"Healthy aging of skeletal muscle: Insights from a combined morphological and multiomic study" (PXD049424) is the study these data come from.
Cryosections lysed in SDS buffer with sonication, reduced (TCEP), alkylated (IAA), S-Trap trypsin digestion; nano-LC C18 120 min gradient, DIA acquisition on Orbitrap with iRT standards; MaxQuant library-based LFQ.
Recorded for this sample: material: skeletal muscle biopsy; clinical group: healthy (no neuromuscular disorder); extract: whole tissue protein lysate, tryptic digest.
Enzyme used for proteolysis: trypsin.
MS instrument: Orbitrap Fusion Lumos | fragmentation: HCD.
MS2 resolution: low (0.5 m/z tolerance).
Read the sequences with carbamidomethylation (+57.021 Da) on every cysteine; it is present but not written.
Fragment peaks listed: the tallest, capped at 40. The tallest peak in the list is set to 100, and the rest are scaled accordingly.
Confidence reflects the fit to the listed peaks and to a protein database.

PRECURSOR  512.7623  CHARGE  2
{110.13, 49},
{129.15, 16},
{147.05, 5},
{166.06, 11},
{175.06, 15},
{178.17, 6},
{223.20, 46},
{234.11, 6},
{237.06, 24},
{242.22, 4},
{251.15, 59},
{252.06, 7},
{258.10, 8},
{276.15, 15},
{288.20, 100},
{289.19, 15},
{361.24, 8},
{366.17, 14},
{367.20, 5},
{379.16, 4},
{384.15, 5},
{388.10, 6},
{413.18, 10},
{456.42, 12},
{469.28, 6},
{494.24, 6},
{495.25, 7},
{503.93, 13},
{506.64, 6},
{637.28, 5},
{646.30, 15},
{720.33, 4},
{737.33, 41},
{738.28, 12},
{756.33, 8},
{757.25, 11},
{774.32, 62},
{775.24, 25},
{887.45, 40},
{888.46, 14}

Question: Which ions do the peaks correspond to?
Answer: 175.06: y1 +R | 288.20: y2 +I | 646.30: y5 +NED | 774.32: y6 +Q | 887.45: y7 +L | 251.15: b2 +HL | 379.16: b3 +Q | 737.33: b6 +NED | 756.33: y6-H2O | 757.25: y6-NH3 | 234.11: b2-NH3 | 361.24: b3-H2O | 720.33: b6-NH3 | 223.20: a2 | 503.93: precursor-H2O^2 | 738.28: b6 isotope | 775.24: y6 isotope | 888.46: y7 isotope

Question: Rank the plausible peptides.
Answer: HLQNEDIR
Reliability: 0.99

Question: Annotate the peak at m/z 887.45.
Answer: That peak, m/z 887.45, is y7: the last 7 residues (LQNEDIR), charge 1+.